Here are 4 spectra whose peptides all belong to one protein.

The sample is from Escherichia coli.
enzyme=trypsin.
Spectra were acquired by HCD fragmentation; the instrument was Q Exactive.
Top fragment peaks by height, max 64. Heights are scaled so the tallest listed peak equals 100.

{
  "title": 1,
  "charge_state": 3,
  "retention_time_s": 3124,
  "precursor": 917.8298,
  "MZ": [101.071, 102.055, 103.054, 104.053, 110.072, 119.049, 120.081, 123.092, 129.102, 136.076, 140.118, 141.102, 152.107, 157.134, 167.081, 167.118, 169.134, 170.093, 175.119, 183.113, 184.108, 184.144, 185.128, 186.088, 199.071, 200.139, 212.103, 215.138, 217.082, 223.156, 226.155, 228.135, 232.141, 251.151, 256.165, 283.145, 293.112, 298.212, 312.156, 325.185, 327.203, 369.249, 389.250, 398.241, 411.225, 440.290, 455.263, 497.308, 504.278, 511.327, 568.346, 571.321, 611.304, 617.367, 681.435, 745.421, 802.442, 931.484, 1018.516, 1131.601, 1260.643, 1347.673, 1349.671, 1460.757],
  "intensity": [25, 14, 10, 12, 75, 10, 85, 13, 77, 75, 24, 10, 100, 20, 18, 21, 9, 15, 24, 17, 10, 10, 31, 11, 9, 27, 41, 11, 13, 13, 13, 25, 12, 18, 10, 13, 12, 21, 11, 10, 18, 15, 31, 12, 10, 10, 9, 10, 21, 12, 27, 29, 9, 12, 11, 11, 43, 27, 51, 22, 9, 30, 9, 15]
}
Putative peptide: AILAAAGIAEDVK[+68.0262]ISELSEGQIDTLR, near certain, 99%
Annotation: 101.071 (Q immonium), 102.055 (E immonium), 157.134 (a2+), 167.118 (b2-H2O+), 175.119 (y1+), 185.128 (b2+), 256.165 (int(LAA)), 298.212 (b3+), 327.203 (int(LAAA)), 369.249 (b4+), 389.250 (y3+), 411.225 (int(DVK[+68.0262])), 440.290 (b5+), 504.278 (y4+), 511.327 (b6+), 568.346 (b7+), 617.367 (y5+), 681.435 (b8+), 745.421 (y6+), 802.442 (y7+), 931.484 (y8+), 1018.516 (y9+), 1131.601 (y10+), 1260.643 (y11+), 1347.673 (y12+), 1460.757 (y13+)

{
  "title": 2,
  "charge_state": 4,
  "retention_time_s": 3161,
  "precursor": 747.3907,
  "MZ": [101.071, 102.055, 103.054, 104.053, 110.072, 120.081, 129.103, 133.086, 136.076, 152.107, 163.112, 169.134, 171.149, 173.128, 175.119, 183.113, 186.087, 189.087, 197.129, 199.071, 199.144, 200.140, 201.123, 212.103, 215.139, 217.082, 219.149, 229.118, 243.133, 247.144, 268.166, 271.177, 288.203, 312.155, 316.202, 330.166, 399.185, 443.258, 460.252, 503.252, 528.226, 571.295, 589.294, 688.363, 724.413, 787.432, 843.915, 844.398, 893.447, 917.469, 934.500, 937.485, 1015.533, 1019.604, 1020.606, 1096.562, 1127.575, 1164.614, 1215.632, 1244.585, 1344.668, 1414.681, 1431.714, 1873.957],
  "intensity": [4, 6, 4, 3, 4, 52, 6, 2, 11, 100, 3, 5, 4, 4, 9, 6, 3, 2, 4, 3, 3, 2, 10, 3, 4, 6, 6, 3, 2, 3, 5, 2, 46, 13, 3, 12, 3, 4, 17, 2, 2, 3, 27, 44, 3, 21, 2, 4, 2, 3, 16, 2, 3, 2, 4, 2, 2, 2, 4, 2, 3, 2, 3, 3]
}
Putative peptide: ISELSEGQIDTLRDEVAK[+68.0262]FVVEGDLR, near certain, 99%
Annotation: 101.071 (Q immonium), 102.055 (E immonium), 120.081 (F immonium), 171.149 (int(VV-CO)), 173.128 (a2+), 175.119 (y1+), 183.113 (b2-H2O+), 186.087 (int(GQ)), 189.087 (int(SE-CO)), 197.129 (int(TL-H2O)), 199.071 (int(SE-H2O)), 199.144 (int(VV)), 201.123 (b2+), 215.139 (int(TL)), 217.082 (int(SE)), 219.149 (int(FV-CO)), 229.118 (int(ID)), 243.133 (int(EL)), 247.144 (int(FV)), 268.166 (int(AK[+68.0262])), 271.177 (y2-NH3+), 288.203 (y2+), 312.155 (b3-H2O+), 330.166 (b3+), 460.252 (y4+), 589.294 (y5+), 688.363 (y6+), 787.432 (y7+), 843.915 (b15++), 844.398 (b8+), 893.447 (b16++), 917.469 (y8-NH3+), 934.500 (y8+), 1015.533 (y17++), 1164.614 (y20++)

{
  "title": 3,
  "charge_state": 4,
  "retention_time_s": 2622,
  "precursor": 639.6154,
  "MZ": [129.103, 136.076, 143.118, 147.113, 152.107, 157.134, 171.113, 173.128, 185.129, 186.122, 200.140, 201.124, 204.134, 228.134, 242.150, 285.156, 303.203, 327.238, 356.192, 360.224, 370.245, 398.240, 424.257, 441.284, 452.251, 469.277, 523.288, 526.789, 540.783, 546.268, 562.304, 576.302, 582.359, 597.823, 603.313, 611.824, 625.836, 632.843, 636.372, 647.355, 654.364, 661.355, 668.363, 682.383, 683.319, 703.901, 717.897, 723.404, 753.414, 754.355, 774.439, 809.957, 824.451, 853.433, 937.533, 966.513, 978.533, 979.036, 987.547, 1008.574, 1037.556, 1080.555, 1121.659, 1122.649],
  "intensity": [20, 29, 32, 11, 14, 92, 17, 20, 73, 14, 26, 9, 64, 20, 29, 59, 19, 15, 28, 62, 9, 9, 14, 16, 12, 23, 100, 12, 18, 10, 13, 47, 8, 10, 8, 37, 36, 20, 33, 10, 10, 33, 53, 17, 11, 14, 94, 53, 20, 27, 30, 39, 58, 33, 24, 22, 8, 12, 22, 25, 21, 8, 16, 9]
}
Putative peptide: IAGINIPDHK[+68.0262]HAVIALTSIYGVGK, near certain, 99%
Annotation: 129.103 (y1-H2O+), 136.076 (Y immonium), 143.118 (int(GI-CO)), 147.113 (y1+), 152.107 (y3++), 157.134 (a2+), 171.113 (int(GI)), 173.128 (int(SI-CO)), 185.129 (b2+), 186.122 (y2-H2O+), 200.140 (int(IN-CO)), 201.124 (int(SI)), 204.134 (y2+), 228.134 (int(IN)), 242.150 (b3+), 285.156 (int(GIN)), 303.203 (y3+), 356.192 (int(AGIN)), 360.224 (y4+), 398.240 (int(GINI)), 441.284 (a5+), 452.251 (b5-NH3+), 469.277 (b5+), 523.288 (y5+), 546.268 (int(PDHK[+68.0262])), 582.359 (b6+), 632.843 (b11++), 636.372 (y6+), 668.363 (b12++), 717.897 (b13++), 723.404 (y7+), 774.439 (b14++), 809.957 (b15++), 824.451 (y8+), 937.533 (y9+), 978.533 (y18-H2O++), 979.036 (y18-NH3++), 987.547 (y18++), 1008.574 (y10+), 1121.659 (y11+)

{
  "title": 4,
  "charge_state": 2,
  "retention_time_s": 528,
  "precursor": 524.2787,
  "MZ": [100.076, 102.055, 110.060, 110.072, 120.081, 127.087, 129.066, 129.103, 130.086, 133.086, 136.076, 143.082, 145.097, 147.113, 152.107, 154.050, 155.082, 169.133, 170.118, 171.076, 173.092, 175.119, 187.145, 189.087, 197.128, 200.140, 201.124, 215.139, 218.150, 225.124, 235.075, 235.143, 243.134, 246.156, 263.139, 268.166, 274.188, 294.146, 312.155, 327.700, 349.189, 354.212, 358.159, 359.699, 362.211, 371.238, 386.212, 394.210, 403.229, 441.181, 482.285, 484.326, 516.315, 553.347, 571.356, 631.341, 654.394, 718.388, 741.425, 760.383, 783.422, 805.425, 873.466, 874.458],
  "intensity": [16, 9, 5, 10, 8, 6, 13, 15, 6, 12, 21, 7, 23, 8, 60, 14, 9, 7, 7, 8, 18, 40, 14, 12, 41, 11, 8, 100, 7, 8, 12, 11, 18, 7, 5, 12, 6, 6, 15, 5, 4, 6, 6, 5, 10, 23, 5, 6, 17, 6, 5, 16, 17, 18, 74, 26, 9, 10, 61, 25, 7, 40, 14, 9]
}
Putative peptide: EISM[+15.9949]SIK[+68.0262]R, near certain, 99%
Annotation: 102.055 (a1+), 175.119 (y1+), 215.139 (a2+), 225.124 (b2-H2O+), 243.134 (b2+), 312.155 (b3-H2O+), 327.700 (y5-CH4SO++), 354.212 (y2-NH3+), 359.699 (y5++), 371.238 (y2+), 394.210 (y6-H2O++), 484.326 (y3+), 553.347 (y4-H2O+), 571.356 (y4+), 654.394 (y5-CH4SO+), 718.388 (y5+), 741.425 (y6-CH4SO+), 805.425 (y6+)

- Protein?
  Small ribosomal subunit protein uS13 (rpsM, P0A7T1).

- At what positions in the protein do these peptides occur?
  IAGINIPDHKHAVIALTSIYGVGK (4-27), AILAAAGIAEDVKISELSEGQIDTLR (32-57), ISELSEGQIDTLRDEVAKFVVEGDLR (45-70), EISMSIKR (72-79).

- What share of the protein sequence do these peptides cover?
  71 of the 118 residues, or 60%.